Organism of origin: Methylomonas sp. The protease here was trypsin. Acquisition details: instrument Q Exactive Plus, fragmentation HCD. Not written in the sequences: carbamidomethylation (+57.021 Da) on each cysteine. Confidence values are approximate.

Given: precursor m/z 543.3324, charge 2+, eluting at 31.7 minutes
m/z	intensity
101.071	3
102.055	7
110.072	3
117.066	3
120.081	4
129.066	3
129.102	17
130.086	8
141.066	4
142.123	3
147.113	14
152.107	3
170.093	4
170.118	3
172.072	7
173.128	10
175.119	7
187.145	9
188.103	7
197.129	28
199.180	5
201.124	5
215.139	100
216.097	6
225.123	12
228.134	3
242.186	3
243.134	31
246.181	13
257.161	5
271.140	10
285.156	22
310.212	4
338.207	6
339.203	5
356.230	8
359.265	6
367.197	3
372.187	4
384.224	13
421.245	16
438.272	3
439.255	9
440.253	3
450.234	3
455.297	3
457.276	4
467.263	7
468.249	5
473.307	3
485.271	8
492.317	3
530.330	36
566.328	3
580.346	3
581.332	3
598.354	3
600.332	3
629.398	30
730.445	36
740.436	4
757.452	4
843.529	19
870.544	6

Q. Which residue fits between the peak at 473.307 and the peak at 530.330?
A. They sit 57.023 apart, and that matches glycine (G) (residue mass 57.021).

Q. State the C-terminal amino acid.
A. Lysine, i.e. K.

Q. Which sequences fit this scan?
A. ELLTVGNLVK - very strong

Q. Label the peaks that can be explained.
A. a1+ (102.055) | y1-H2O+ (129.102) | y1-NH3+ (130.086) | y1+ (147.113) | int GN (172.072) | int TV-CO (173.128) | int TV (201.124) | a2+ (215.139) | b2-H2O+ (225.123) | int NL (228.134) | b2+ (243.134) | y2+ (246.181) | int VGN (271.140) | int GNL (285.156) | b3-H2O+ (338.207) | y3+ (359.265) | int TVGN (372.187) | int VGNL (384.224) | b4-H2O+ (439.255) | y4-H2O+ (455.297) | y4+ (473.307) | y5+ (530.330) | y6+ (629.398) | y7+ (730.445) | y8+ (843.529)

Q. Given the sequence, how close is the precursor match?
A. We calculate m/z 543.3319, so the error is +1.0 ppm.